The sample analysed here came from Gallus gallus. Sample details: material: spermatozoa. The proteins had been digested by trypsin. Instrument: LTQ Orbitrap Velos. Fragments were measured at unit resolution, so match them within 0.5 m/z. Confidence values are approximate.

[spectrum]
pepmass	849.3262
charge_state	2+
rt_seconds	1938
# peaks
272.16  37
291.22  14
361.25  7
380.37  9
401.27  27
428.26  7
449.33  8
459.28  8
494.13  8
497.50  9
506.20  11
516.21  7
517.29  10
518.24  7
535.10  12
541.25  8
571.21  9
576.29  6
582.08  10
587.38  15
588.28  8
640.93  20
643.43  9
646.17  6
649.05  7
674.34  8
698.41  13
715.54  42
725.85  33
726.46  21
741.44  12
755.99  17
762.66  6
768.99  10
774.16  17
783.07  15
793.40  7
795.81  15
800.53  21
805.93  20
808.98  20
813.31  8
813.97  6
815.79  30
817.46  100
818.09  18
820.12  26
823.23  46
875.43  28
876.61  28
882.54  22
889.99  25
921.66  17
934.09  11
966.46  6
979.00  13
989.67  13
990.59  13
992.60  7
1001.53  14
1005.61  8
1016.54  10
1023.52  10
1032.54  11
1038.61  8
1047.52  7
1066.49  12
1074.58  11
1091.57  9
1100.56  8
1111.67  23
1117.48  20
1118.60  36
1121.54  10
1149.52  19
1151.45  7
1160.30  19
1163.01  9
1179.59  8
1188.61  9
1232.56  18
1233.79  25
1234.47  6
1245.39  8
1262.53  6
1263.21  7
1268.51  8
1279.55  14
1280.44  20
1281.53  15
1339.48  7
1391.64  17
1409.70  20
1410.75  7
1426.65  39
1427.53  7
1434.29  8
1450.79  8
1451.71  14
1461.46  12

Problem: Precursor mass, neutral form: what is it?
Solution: 1696.638 Da, from (m/z − 1.00728) × 2.

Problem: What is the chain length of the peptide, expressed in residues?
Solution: 13 residues in total.

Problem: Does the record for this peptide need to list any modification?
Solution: Yes, this peptide has carbamidomethylation on C2, oxidation on M4 and carbamidomethylation on C8.

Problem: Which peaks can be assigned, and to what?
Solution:
272.16  y2
401.27  y3
587.38  y4
715.54  y5
875.43  y6
989.67  y7
1117.48  y8
1232.56  y9
1450.79  y11
725.85  y11++
805.93  y12++
823.23  b7
1426.65  b11
698.41  y5-NH3
1100.56  y8-NH3
966.46  b8-NH3
1279.55  b10-H2O
1280.44  b10-NH3
291.22  a3
588.28  y4 M+1
1281.53  b10-NH3 M+1
1427.53  b11 M+1

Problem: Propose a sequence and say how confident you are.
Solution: SC[Carbamidomethyl]AM[Oxidation]DQNC[Carbamidomethyl]QWEPR
Conf.: 99%

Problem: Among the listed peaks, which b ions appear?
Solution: b7 and b11.